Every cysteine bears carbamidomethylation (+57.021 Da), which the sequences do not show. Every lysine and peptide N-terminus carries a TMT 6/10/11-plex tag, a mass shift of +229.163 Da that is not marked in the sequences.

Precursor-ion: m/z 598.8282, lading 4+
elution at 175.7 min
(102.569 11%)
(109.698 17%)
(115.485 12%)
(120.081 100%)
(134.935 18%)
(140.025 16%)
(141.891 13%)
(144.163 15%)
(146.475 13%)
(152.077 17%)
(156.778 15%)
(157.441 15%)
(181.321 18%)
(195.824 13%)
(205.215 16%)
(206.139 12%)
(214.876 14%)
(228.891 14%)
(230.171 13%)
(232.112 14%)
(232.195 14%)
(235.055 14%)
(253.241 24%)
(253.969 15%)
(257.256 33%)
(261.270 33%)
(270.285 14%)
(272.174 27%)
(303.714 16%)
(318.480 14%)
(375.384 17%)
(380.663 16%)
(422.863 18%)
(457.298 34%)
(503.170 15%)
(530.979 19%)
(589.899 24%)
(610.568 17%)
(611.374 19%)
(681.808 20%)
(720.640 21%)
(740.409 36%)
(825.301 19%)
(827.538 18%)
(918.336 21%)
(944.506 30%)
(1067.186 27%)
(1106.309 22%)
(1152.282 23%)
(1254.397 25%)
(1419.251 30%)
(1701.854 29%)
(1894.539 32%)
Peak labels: 120.081 (imm F); 740.409 (b5); 457.298 (b2); 944.506 (b7); 611.374 (b4); 230.171 (tag ion)
Best hit: INPGEFGLFLSDEDPRK, probability 90%
PTMs: only the fixed ones | Bond coverage: 4 of 16 | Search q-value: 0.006 | From protein: Talin (MGAL_10B081162, A0A8B6F0P5) | Observed mass: 2391.284 Da | Stretches of unproven order: I1-N2, P3-G4, F6-G7, L8-K17

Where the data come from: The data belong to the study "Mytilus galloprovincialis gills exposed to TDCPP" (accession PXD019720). Sample origin: Mytilus galloprovincialis. Experimental condition: run type: fraction series; material: gills; mixed conditions: control, solvent control (acetone) and TDCPP 10 µg/L at 7 and 28 days; extract: high pH reversed-phase peptide fraction; fraction: fraction 5. Proteins were subjected to digestion with trypsin. Tandem mass spectra were obtained on LTQ Orbitrap Elite.